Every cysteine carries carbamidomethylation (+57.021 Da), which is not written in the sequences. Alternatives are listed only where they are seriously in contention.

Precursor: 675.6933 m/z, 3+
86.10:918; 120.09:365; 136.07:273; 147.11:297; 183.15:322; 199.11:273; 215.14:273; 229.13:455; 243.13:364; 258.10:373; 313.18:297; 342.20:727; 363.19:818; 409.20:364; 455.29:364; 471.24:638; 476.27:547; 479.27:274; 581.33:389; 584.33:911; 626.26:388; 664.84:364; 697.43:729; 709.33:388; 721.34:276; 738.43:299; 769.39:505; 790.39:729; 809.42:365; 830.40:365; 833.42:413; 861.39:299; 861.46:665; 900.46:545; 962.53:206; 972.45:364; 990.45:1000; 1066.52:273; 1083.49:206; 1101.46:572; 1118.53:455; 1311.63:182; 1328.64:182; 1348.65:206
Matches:
* LELDILPLQEANAELSEK [very high]
PTMs: none | Elemental formula: C89H149N21O32 | Cleavages seen: 10 of 17 | Neutral mass: 2024.058 Da | Residues whose order the peaks leave open: L1-E2, L3-D4, P7-L8, E10-A11, N12-E14, S16-E17
Annotated peaks: y1+ +K (147.11) | y3+ +SE (363.19) | y4+ +L (476.27) | y7+ +NAE (790.39) | y9+ +EA (990.45) | y10+ +Q (1118.53) | y12++ +PL (664.84) | b2+ +LE (243.13) | b4+ +LD (471.24) | b5+ +I (584.33) | y9-H2O+ (972.45) | y12-NH3+ (1311.63) | a2+ (215.14) | internal LDI (342.20) | internal LDIL (455.29) | Imm-L/I (86.10)

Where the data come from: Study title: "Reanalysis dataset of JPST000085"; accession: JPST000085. organism=Homo sapiens. Experimental condition: strain: 585A1 induced pluripotent stem cell line; material: cells. The protease here was trypsin. What were the spectra measured on? TripleTOF 5600.